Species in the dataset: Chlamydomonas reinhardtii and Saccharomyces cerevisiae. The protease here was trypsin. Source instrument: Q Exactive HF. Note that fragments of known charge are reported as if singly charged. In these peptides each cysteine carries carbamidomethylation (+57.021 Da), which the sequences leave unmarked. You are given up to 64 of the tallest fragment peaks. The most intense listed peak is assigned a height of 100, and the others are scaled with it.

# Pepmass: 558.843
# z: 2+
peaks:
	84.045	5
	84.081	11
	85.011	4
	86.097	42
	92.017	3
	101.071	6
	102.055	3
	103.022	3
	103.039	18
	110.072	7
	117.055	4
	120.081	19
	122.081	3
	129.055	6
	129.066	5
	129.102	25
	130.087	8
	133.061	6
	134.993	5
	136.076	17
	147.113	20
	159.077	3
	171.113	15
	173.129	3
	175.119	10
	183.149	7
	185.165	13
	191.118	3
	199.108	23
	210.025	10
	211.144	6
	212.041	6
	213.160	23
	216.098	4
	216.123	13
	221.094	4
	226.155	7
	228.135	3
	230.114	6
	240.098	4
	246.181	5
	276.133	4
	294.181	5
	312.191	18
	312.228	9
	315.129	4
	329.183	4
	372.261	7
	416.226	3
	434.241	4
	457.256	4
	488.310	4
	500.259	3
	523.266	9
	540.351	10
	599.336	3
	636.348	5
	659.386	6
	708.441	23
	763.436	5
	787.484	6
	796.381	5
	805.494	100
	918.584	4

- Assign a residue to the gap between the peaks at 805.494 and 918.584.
  With a residue mass of 113.084, leucine or isoleucine (L/I) matches the gap of 113.090.

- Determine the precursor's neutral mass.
  1115.671 Da, from (m/z − 1.00728) × 2.

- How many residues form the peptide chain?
  It has 11 residues.

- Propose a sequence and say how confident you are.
  1. TPLPPAPAPKK - 99%

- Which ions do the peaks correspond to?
  imm K-NH3 84.081; imm L/I 86.097; y1-H2O 129.102; y1-NH3 130.087; y1 147.113; a2 171.113; int. PL-CO 183.149; b2 199.108; int. PL 211.144; int. PK 226.155; b3-H2O 294.181; b3 312.191; y3 372.261; int. PPAPA 434.241; y5 540.351; y7 708.441; y8 805.494; y9 918.584

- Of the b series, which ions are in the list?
  b2 and b3.

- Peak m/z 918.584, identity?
  The ion observed at m/z 918.584 is y9. It represents the last 9 residues (LPPAPAPKK), charge 1+.